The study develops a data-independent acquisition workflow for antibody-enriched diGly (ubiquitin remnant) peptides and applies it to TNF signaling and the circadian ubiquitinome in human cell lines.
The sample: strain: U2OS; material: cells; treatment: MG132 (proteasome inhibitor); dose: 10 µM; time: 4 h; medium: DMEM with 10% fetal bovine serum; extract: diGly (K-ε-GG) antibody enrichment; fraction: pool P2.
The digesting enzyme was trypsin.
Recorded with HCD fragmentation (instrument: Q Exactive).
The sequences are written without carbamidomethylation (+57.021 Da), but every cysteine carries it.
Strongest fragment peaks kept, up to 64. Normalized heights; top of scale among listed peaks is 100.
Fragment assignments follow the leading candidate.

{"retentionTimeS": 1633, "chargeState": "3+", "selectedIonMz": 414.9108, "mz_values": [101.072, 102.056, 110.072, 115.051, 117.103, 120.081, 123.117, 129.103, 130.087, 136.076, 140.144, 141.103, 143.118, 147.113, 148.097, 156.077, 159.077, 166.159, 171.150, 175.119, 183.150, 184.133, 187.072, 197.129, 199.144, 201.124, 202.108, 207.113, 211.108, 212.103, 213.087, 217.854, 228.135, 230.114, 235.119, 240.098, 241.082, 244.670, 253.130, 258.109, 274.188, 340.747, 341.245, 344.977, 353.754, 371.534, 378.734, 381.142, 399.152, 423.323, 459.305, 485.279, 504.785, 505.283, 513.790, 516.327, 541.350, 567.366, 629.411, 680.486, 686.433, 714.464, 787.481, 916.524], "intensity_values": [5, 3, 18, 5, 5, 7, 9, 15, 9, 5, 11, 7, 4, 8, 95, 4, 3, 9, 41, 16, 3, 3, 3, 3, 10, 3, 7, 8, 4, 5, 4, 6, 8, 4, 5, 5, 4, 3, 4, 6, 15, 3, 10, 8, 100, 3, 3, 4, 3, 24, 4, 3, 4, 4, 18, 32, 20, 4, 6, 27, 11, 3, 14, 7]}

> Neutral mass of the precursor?
1241.711 Da, the result of (m/z minus 1.00728) times 3.

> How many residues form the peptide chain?
Its length is 10 residues.

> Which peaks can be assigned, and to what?
175.119: y1
274.188: y2
516.327: y3
629.411: y4
686.433: y5
787.481: y6
916.524: y7
199.144: b2
513.790: y8-H2O^2
171.150: a2
101.072: immonium Q
102.056: immonium E

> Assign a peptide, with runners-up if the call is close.
VVQETGIK(gg)VR [very strong]

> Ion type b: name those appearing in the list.
b2.

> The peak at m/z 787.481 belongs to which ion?
The peak at m/z 787.481 belongs to y6, i.e. the last 6 residues (TGIKVR), charge 1+.